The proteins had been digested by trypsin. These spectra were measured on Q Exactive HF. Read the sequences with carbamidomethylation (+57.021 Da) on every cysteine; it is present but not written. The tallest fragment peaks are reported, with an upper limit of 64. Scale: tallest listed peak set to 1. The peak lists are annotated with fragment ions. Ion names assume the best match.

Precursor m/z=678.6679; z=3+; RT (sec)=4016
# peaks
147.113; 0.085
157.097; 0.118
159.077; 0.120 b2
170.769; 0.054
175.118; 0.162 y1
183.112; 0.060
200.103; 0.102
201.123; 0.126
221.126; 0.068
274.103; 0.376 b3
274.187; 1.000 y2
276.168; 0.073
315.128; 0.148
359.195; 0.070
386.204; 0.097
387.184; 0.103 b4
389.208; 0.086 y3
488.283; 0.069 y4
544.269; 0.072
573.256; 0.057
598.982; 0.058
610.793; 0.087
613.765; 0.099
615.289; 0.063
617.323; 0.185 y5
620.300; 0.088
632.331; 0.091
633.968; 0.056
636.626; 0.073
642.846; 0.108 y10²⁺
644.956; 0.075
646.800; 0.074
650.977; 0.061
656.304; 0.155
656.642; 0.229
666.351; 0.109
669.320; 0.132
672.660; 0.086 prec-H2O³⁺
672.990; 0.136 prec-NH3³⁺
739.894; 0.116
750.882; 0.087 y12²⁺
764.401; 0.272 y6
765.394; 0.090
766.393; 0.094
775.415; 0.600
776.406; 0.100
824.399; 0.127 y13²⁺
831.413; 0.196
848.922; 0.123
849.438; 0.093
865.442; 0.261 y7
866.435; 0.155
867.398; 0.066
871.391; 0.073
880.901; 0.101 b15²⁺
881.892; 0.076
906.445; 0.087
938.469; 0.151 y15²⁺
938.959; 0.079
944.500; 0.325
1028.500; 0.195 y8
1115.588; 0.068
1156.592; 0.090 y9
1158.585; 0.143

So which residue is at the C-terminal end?
The residue is arginine (R).

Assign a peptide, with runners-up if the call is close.
#1 SADLM[Oxidation]TDKKYTFEVDVR 99%

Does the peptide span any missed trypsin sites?
Yes, 2; the enzyme did not cut after K8 and K9.

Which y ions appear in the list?
y1, y2, y3, y4, y5, y6, y7, y8, y9, y10, y12, y13 and y15.